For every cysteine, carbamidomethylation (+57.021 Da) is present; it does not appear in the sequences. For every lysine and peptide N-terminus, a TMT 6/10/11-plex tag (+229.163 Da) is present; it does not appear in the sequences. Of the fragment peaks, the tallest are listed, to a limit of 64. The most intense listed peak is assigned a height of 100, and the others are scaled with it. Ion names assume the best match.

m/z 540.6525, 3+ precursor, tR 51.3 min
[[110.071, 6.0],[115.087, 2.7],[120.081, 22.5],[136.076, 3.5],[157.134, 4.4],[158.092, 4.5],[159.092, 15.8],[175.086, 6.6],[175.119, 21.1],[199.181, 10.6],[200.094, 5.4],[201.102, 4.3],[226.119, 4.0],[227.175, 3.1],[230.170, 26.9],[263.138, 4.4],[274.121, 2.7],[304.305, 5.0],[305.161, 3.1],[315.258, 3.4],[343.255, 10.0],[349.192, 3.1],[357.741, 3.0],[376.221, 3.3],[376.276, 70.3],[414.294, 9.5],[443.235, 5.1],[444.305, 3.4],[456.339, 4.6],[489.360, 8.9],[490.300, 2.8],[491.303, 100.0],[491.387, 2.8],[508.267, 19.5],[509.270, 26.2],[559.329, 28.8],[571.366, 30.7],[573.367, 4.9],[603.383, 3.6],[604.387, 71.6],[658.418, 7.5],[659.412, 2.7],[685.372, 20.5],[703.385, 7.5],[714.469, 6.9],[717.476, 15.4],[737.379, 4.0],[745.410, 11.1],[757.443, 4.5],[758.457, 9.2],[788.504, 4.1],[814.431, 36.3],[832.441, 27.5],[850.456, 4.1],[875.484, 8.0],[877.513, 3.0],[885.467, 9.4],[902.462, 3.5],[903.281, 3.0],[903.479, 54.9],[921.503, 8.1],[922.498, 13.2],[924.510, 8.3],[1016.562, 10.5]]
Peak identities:
ion	m/z
immonium W	159.092
internal-LL-CO	199.181
internal-LL	227.175
intact tag	230.170
internal-WS	274.121
a1	315.258
b1	343.255
y1	376.276
b2	444.305
y2	491.303
b3	559.329
y3	604.387
y4	717.476
b4	745.410
y5	788.504
b5-H2O	814.431
b5	832.441
a6	875.484
b6-H2O	885.467
b6	903.479
b7	1016.562
Call: LTDWSALLDK (high)
Monoisotopic mass: 1618.9336 Da
Precursor mass error: +1.3 ppm
Intensity explained: 61%
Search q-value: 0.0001
Species: Rattus norvegicus
Observed mass: 1618.936 Da
Order taken from the database: none

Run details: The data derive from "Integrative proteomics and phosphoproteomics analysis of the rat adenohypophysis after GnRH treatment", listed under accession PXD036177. Taxonomy: Rattus norvegicus. For digestion, trypsin was used. Tandem mass spectra were obtained on Q Exactive HF by means of HCD fragmentation.